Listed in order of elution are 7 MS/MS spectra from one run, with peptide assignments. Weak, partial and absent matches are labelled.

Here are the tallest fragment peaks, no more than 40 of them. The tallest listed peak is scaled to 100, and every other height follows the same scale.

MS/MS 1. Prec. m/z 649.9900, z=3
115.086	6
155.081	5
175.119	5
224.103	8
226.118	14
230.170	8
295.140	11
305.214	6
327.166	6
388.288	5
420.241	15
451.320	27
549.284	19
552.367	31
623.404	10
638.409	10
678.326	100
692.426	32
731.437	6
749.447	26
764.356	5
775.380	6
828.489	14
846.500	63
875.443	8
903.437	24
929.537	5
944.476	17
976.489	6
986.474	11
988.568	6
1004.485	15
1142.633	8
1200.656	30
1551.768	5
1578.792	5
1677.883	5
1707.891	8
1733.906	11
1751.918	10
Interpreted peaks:
- 155.081: internal PG
- 226.118: internal PQ
- 305.214: whole tag
- 327.166: internal PQT
- 420.241: b1
- 451.320: y1
- 549.284: b2
- 552.367: y2
- 623.404: y3
- 678.326: b3
- 692.426: y4-H3PO4
- 749.447: y5-H3PO4
- 775.380: b4
- 846.500: y6-H3PO4
- 875.443: a5
- 903.437: b5
- 944.476: y6
- 976.489: a6
- 986.474: b6-H2O
- 1004.485: b6
Interpretation: (+304.21)-DEEPQTPGS(+79.97)ATK(+304.21)
Match probability: 99%
Other candidates: n/a

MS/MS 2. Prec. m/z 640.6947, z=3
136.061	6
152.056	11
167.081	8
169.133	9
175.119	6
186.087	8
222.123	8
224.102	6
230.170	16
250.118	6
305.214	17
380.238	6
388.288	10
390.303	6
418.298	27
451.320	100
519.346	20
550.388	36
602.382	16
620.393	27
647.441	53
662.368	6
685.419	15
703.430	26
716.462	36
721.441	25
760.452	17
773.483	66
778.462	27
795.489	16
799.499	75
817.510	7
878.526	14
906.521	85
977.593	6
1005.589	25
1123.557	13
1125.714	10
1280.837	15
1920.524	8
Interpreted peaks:
- 186.087: internal GQ
- 305.214: whole tag
- 390.303: a1
- 418.298: b1
- 451.320: y1
- 519.346: b2
- 550.388: y2
- 602.382: b3-H2O
- 620.393: b3
- 647.441: y3
- 703.430: b4-H2O
- 716.462: y4-H3PO4
- 721.441: b4
- 760.452: b5-H2O
- 778.462: b5
- 817.510: y5-H3PO4
- 878.526: a6
- 906.521: b6
- 977.593: a7
- 1005.589: b7
Interpretation: (+304.21)-LTTTGQVTS(+79.97)PVK(+304.21)
Match probability: 98%
Other candidates: n/a

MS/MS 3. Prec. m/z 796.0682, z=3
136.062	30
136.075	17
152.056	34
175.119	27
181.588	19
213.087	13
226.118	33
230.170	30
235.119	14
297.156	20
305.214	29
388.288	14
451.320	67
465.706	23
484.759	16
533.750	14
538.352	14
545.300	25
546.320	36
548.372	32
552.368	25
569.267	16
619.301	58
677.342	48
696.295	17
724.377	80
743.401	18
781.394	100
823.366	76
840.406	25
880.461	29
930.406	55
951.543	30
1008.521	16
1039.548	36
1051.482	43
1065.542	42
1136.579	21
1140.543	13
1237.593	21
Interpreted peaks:
- 175.119: y1
- 226.118: internal PAG
- 297.156: internal PAGA
- 305.214: whole tag
- 545.300: b3-H3PO4
- 724.377: y8
- 743.401: b5-H3PO4
- 781.394: y9
- 823.366: b5-H2O
- 880.461: y10
- 1008.521: y12
- 1039.548: b9-H3PO4
- 1065.542: y13
- 1136.579: y14
Interpretation: (+304.21)-NGS(+79.97)PTPAGALAGGAVGPPGGPGSR
Match probability: 90%
Other candidates: n/a

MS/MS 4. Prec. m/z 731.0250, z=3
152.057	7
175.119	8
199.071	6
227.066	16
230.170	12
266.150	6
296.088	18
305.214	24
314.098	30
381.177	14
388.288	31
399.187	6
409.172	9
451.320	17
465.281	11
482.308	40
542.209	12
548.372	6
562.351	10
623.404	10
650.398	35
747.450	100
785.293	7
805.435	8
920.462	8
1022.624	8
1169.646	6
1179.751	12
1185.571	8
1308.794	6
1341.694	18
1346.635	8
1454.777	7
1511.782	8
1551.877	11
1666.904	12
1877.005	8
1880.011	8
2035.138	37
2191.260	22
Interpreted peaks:
- 175.119: y1
- 227.066: b2-H3PO4
- 266.150: internal PPA
- 305.214: whole tag
- 314.098: b3-H3PO4
- 465.281: y4-NH3
- 482.308: y4
- 542.209: b5-H3PO4
- 562.351: internal EK(+304.21)
- 650.398: y6
- 747.450: y7
- 785.293: b7-H3PO4
- 805.435: internal NEEK(+304.21)
- 1179.751: y8
- 1308.794: y9
- 1346.635: b9-H3PO4
- 1551.877: y11
- 1666.904: y12
Interpretation: (+42.01)-S(+79.97)DSLDNEEK(+304.21)PPAPPLR
Match probability: 80%
Other candidates: (+42.01)-SDS(+79.97)LDNEEK(+304.21)PPAPPLR (confidence 15%)
The doubt is over which residue is modified.
Probable co-eluting peptide: (+304.21)-MADK(+304.21)DGDLIATK(+304.21) (3+), giving y1 451.320, y3 623.404, b5 1169.646, b7 1341.694, b8 1454.777

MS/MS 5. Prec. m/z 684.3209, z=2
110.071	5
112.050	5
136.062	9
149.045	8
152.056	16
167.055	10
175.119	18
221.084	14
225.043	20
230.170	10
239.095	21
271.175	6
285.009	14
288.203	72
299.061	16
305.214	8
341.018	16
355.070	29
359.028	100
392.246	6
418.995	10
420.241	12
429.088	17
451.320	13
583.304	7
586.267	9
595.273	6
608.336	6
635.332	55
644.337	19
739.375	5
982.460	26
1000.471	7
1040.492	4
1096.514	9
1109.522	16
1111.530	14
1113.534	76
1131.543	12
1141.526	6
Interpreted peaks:
- 175.119: y1
- 271.175: y2-NH3
- 288.203: y2
- 305.214: whole tag
- 392.246: b1
- 608.336: b3-H3PO4
- 635.332: precursor-H3PO4²⁺
- 739.375: b4-H3PO4
- 982.460: b6-H3PO4
Interpretation: (+304.21)-SFS(+79.97)MQDLR
Match probability: 95%
Other candidates: n/a

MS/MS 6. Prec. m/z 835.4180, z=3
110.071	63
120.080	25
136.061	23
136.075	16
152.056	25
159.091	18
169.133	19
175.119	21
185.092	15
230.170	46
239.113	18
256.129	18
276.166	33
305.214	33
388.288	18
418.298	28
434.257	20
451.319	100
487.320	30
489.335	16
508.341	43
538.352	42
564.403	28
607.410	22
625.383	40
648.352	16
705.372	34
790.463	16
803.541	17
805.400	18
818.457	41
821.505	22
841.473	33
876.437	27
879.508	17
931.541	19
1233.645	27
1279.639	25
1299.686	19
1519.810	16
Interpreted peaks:
- 110.071: imm. H
- 120.080: imm. F
- 159.091: imm. W
- 305.214: whole tag
- 418.298: b1
- 451.319: y1
- 487.320: b2-H3PO4
- 564.403: y2
- 790.463: y4-H2O
- 841.473: b5-H3PO4
- 879.508: y5
- 1279.639: b8-H3PO4
Interpretation: (+304.21)-IS(+79.97)PEQHWDFTAEDLK(+304.21)
Match probability: 99%
Other candidates: n/a

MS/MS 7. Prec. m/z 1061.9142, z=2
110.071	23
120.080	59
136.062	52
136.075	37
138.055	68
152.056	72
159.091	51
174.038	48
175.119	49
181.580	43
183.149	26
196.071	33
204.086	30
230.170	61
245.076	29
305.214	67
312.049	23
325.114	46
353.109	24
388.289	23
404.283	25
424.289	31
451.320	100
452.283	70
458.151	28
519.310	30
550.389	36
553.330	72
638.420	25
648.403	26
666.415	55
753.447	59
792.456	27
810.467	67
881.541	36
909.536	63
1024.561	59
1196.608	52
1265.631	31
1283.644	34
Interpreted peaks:
- 120.080: imm. F
- 159.091: imm. W
- 245.076: y2-H2O
- 305.214: whole tag
- 424.289: a1
- 452.283: b1
- 553.330: b2
- 638.420: a3
- 648.403: b3-H2O
- 666.415: b3
- 753.447: b4
- 792.456: b5-H2O
- 810.467: b5
- 881.541: a6
- 909.536: b6
- 1024.561: b7
- 1196.608: b9
- 1265.631: b10-H2O
- 1283.644: b10
Interpretation: (+304.21)-FTLSGVDGDSWS(+79.97)S(+79.97)GED
Match probability: 95%
Other candidates: n/a

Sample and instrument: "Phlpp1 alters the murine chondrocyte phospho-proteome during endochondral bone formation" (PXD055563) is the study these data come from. Organism of origin: Mus musculus. Sample details: material: chondrocytes; extract: phosphopeptide enriched (Fe-NTA); fraction: 06. Cleaved with trypsin. Which instrument? Orbitrap Fusion Lumos.